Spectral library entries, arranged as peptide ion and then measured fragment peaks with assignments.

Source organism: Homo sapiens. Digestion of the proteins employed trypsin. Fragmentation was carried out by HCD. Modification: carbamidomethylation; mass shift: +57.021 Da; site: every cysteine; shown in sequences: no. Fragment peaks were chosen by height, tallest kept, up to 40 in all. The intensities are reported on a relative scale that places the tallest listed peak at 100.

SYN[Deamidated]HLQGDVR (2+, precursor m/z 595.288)
[
110.073 = 6 [imm(H)];
136.078 = 7 [imm(Y)];
156.080 = 9;
167.059 = 2;
175.122 = 11 [y1];
223.111 = 46 [a2];
225.102 = 13 [int N[Deamidated]H-28];
239.098 = 8;
251.106 = 3 [b2];
251.154 = 3 [int HL];
253.097 = 9 [int N[Deamidated]H];
257.165 = 3 [y2-17];
274.191 = 100 [y2];
285.014 = 12;
287.011 = 8;
299.065 = 10;
301.063 = 7;
355.075 = 28;
357.072 = 34;
366.183 = 3 [int N[Deamidated]HL];
412.731 = 3 [y7^2];
446.241 = 11 [y4];
449.221 = 3;
470.240 = 3 [y8^2];
475.201 = 4 [a4];
485.185 = 7 [b4-18];
503.197 = 13 [b4];
551.266 = 6;
557.282 = 2 [y5-17];
574.305 = 24 [y5];
598.273 = 3 [b5-18];
616.282 = 4 [b5];
666.295 = 7;
687.389 = 43 [y6];
824.442 = 6 [y7];
825.461 = 3;
898.381 = 7 [b8-18];
916.395 = 10 [b8];
939.482 = 22 [y8];
940.471 = 12
]
Match probability: 0.99

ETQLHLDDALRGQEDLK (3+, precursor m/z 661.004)
[
101.071 = 28 [imm(Q)];
110.071 = 18 [imm(H)];
129.102 = 48 [y1-18];
130.086 = 28 [y1-17];
136.075 = 9;
147.113 = 55 [y1];
185.092 = 9;
199.180 = 21;
201.123 = 11;
203.102 = 7 [a2];
213.087 = 12 [b2-18];
227.175 = 12;
235.107 = 12;
242.186 = 11 [y2-18];
251.150 = 11 [int LH];
260.196 = 100 [y2];
323.134 = 14;
341.145 = 26 [b3-18];
348.191 = 7;
359.155 = 17 [b3];
491.758 = 12;
515.287 = 18 [y9^2];
572.800 = 9 [y10^2];
578.634 = 8;
591.287 = 8 [b5-18];
625.790 = 13;
630.314 = 7 [y11^2];
649.329 = 10;
655.000 = 38 [precursor-18^3];
686.856 = 22 [y12^2];
742.839 = 10;
755.385 = 41 [y13^2];
770.378 = 8;
778.356 = 8;
811.927 = 17 [y14^2];
852.401 = 31 [b15-18^2];
861.406 = 34 [b15^2];
876.381 = 10;
1093.594 = 12;
1113.515 = 10
]
Match probability: 0.99

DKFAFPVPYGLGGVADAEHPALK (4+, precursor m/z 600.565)
[
110.071 = 37 [imm(H)];
116.071 = 22;
120.081 = 95 [imm(F)];
129.102 = 66 [y1-18];
130.065 = 22;
130.086 = 20 [y1-17];
136.075 = 27 [imm(Y)];
138.055 = 15;
143.118 = 27 [int GL-28];
144.080 = 47;
147.112 = 36 [y1];
159.091 = 22;
169.133 = 18 [int PV-28];
171.112 = 19 [int GL];
173.128 = 24;
187.144 = 30;
197.128 = 15 [int PV];
200.139 = 30;
201.123 = 17;
233.128 = 68 [int PY-28];
261.122 = 30 [int PY];
318.144 = 40 [int PYG];
353.681 = 30 [b6^2];
403.234 = 19;
428.286 = 56 [y4];
476.247 = 17 [y9^2];
565.346 = 16 [y5];
582.803 = 22 [y12^2];
609.301 = 100 [b5];
667.857 = 16 [y14^2];
687.346 = 23;
694.388 = 15 [y6];
765.424 = 17 [y7];
793.383 = 16;
797.913 = 36 [y16^2];
798.413 = 39 [y16^2 isotope];
805.428 = 28 [b7];
880.451 = 26 [y8];
951.487 = 38 [y9];
1164.598 = 20 [y12]
]
Match probability: 0.99

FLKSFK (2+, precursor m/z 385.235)
[
120.082 = 100 [imm(F)];
129.103 = 58 [y1-18];
130.087 = 16 [y1-17];
147.113 = 25 [y1];
158.093 = 3;
173.130 = 14;
175.120 = 26;
183.114 = 22;
183.150 = 38;
195.089 = 4;
199.181 = 10;
201.125 = 11;
211.145 = 14;
215.140 = 11;
221.085 = 11;
225.043 = 16;
229.119 = 7;
232.142 = 3;
233.166 = 48 [a2];
237.992 = 4;
258.148 = 3;
261.162 = 4 [b2];
272.168 = 20;
276.172 = 4 [y2-18];
294.182 = 13 [y2];
308.172 = 4;
333.190 = 67;
363.205 = 4 [y3-18];
381.216 = 36 [y3];
446.274 = 30;
476.293 = 3 [b4];
491.300 = 19 [y4-18];
509.312 = 24 [y4];
526.307 = 3;
541.313 = 8;
543.328 = 74;
544.323 = 4;
614.401 = 12;
622.398 = 17 [y5];
728.439 = 3
]
Match probability: 0.99